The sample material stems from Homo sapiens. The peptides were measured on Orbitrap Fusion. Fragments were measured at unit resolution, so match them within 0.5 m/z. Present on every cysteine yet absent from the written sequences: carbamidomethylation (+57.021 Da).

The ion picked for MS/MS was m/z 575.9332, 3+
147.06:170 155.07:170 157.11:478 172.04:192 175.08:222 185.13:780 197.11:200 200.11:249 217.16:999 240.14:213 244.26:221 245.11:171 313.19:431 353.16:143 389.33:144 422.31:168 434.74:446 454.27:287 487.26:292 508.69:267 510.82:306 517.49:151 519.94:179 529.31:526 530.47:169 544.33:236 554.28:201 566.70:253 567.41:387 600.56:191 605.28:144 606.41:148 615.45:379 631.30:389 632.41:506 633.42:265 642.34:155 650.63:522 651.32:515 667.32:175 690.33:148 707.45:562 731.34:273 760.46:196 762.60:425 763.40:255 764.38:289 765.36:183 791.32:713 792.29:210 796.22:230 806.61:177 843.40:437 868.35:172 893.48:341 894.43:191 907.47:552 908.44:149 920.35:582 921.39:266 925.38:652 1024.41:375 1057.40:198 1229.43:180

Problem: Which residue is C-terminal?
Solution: R, that is, arginine.

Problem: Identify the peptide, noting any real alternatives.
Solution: LAQLAGDHECGSSSQR[Label:13C(6)15N(4)]
Conf.: 99%

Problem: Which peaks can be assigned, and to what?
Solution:
487.26,y_4
244.26,y_4^2
631.30,y_6
791.32,y_7
920.35,y_8
1057.40,y_9
529.31,y_9^2
353.16,y_9^3
1229.43,y_11
615.45,y_11^2
650.63,y_12^2
554.28,b_6
606.41,y_11-H2O^2
157.11,a_2
185.13,y_1 or b_2
313.19,y_2 or b_3
707.45,y_13^2 or b_14^2
792.29,y_7 13C
921.39,y_8 13C

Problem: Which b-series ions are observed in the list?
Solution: b6.

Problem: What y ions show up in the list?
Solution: y4, y6, y7, y8, y9, y11 and y12.